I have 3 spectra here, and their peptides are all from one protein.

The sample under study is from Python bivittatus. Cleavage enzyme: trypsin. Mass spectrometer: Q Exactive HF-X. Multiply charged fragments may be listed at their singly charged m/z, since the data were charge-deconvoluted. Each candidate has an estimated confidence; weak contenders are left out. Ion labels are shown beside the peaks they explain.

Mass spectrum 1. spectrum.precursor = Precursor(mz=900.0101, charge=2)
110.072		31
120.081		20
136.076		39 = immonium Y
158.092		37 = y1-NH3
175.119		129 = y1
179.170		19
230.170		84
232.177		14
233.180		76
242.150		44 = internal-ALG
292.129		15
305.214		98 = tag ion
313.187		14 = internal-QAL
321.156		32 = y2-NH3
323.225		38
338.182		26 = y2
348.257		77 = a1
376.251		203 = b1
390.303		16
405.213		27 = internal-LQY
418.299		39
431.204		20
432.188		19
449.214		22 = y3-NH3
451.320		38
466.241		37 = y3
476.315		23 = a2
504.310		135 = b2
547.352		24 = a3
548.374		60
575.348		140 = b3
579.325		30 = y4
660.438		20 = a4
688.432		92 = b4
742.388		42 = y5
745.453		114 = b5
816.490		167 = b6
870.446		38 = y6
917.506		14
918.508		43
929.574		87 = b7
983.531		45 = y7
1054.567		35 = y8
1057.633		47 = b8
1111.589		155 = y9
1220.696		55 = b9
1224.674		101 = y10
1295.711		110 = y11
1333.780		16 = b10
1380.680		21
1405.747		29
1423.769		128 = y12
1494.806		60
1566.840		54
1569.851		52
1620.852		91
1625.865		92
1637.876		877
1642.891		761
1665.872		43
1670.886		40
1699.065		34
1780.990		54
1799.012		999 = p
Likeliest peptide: [+304.2071]-AQALGALQYIQYR (prob. 0.99)

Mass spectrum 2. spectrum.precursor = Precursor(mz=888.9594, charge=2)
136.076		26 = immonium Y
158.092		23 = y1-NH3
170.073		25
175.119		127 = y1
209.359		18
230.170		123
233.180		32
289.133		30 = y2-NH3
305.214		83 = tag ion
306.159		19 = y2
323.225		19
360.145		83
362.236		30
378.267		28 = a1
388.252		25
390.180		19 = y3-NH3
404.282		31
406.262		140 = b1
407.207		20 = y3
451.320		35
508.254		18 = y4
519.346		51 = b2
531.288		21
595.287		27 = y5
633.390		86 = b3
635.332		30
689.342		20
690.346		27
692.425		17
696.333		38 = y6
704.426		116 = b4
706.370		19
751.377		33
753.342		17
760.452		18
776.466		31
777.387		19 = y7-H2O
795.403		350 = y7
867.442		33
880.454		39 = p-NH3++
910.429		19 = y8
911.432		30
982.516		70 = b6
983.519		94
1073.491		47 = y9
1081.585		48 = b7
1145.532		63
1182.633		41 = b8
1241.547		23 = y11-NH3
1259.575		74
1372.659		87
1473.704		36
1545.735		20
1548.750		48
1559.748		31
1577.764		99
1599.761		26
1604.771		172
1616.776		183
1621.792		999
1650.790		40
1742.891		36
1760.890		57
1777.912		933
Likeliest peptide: [+304.2071]-TLNAYDVTSTTMR (prob. 0.99)

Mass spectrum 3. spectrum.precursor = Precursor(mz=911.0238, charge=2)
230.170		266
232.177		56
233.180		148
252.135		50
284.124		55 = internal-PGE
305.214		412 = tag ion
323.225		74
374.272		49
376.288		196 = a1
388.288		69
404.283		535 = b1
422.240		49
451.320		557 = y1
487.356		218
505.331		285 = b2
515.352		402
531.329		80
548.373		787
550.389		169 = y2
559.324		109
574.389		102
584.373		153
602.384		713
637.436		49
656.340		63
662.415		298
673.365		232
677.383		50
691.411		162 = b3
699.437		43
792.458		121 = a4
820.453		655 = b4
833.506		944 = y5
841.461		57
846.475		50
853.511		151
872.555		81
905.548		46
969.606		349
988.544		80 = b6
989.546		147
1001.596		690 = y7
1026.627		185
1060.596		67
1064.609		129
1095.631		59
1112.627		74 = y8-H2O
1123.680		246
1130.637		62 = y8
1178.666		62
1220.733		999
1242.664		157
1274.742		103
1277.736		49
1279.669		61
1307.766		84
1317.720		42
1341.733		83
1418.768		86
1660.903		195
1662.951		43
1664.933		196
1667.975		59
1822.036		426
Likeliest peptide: [+304.2071]-VTWEPAPGEVK[+304.2071] (prob. 0.99)

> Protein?
Collagen alpha-1(XII) chain (COL12A1, A0A9F2NBY7).